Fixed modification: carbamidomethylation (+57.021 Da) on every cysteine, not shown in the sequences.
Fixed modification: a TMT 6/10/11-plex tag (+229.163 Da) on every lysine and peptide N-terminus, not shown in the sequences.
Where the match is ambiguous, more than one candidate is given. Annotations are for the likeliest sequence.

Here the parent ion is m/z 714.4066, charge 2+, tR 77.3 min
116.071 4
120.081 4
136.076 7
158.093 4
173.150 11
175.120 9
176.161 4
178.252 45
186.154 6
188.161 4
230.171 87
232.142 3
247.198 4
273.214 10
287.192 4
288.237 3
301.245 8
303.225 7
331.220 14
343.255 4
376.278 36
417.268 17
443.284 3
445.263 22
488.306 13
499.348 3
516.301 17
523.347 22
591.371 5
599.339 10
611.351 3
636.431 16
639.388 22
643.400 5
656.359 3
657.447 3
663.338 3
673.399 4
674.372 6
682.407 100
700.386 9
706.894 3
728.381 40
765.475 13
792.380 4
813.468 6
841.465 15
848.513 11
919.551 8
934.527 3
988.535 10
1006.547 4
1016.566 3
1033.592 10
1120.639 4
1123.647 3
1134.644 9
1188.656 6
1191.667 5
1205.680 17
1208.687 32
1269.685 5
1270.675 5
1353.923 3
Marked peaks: 376.278 y1 +K, 523.347 y2 +F, 636.431 y3 +I, 765.475 y4 +E, 331.220 b1 +T, 445.263 b2 +N, 516.301 b3 +A, 663.338 b4 +M(+15.99), 792.380 b5 +E, 848.513 y5-CH4SO, 919.551 y6-CH4SO, 1033.592 y7-CH4SO, 599.339 b4-CH4SO, 728.381 b5-CH4SO, 841.465 b6-CH4SO, 988.535 b7-CH4SO, 303.225 a1, 417.268 a2, 488.306 a3, 682.407 precursor-CH4SO++, 120.081 immonium F, 230.171 cleaved tag
First choice: TNAM(+15.99)EIFK
Probability: 0.99
Monoisotopic mass: 1426.7896 Da | Matched intensity: 61% | Bonds covered: 7 of 7 | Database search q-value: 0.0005 | Protein: 2-hydroxyglutaryl-CoA dehydratase D-component (Dhaf_1101, B8FZT7) | Taxon: Desulfitobacterium hafniense | Measured neutral mass: 1426.799 Da | Stretches of unproven order: none

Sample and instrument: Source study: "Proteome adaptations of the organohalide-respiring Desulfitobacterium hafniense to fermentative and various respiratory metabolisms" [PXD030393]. The sample was sourced from Desulfitobacterium hafniense DCB-2. Experimental condition: strain: DCB-2; material: cells; extract: OFF-Gel peptide fraction; fraction: 07. Digestion enzyme: trypsin. Setup: Orbitrap Fusion Lumos, HCD.